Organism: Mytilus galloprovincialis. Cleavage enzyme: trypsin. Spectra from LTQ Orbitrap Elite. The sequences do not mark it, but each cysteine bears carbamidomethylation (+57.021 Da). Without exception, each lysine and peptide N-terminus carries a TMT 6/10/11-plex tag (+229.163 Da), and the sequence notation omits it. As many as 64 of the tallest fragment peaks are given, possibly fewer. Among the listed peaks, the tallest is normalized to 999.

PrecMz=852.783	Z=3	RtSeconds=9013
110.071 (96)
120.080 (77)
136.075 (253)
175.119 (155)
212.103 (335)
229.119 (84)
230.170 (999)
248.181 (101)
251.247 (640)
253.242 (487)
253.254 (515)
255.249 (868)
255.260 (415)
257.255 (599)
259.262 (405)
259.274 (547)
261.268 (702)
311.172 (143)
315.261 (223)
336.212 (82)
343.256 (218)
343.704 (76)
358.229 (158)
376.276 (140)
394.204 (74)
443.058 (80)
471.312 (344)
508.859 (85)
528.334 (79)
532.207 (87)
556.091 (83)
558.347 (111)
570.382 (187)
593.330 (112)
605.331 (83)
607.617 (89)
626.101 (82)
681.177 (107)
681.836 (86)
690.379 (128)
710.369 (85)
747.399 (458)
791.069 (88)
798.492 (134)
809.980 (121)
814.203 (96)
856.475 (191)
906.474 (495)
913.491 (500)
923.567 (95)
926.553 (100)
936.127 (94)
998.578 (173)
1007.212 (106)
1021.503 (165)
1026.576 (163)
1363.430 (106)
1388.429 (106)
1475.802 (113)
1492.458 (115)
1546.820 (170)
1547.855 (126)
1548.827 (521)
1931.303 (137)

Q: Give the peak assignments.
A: 376.276 y1, 593.330 y3, 690.379 y4, 747.399 y5, 358.229 b1, 471.312 b2, 528.334 b3, 856.475 b6, 913.491 b7, 1026.576 b8, 998.578 a8, 120.080 imm F, 136.075 imm Y, 230.170 cleaved tag

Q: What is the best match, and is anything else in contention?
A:
#1 QLGQAEGIPNVYYFGPCGK [firm]

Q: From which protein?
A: non-specific serine/threonine protein kinase (MGAL_10B022875, A0A8B6FEU8), residues 48 to 66.